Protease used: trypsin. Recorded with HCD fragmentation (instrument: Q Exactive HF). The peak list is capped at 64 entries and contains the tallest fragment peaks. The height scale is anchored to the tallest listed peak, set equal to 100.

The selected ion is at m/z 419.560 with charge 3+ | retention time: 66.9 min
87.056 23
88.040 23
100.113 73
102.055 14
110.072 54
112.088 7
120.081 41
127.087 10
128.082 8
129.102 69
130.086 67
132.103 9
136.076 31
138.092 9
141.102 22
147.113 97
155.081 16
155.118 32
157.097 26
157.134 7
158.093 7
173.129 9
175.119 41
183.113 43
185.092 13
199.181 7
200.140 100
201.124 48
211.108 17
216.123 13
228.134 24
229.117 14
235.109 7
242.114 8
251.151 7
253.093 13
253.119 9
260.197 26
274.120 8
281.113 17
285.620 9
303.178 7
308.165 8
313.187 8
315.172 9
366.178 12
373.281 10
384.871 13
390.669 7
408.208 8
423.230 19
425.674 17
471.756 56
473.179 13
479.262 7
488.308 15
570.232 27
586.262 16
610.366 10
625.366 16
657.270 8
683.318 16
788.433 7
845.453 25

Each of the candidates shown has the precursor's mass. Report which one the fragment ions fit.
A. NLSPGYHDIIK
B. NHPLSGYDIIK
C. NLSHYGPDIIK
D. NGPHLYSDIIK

A fits best. Looking at matched b and y ions, we get 11 for A, 4 for B, 7 for C and 4 for D.

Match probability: 99%
Fragment ions: 147.113 (y1), 260.197 (y2), 373.281 (y3), 488.308 (y4), 625.366 (y5), 313.187 (y5(2+)), 788.433 (y6), 845.453 (y7), 423.230 (y7(2+)), 471.756 (y8(2+)), 228.134 (b2), 129.102 (y1-H2O), 130.086 (y1-NH3), 211.108 (b2-NH3), 87.056 (a1), 200.140 (a2), 127.087 (int(PG-CO)), 155.081 (int(PG)), 157.097 (int(SP-CO)), 173.129 (int(LS-CO)), 183.113 (int(LS-H2O)), 185.092 (int(SP)), 201.124 (int(LS)), 229.117 (int(DI)), 242.114 (int(SPG)), 253.093 (int(HD)), 366.178 (int(HDI)), 473.179 (int(GYHD)), 479.262 (int(HDII)), 570.232 (int(PGYHD)), 683.318 (int(PGYHDI)), 88.040 (immonium D), 110.072 (immonium H), 136.076 (immonium Y)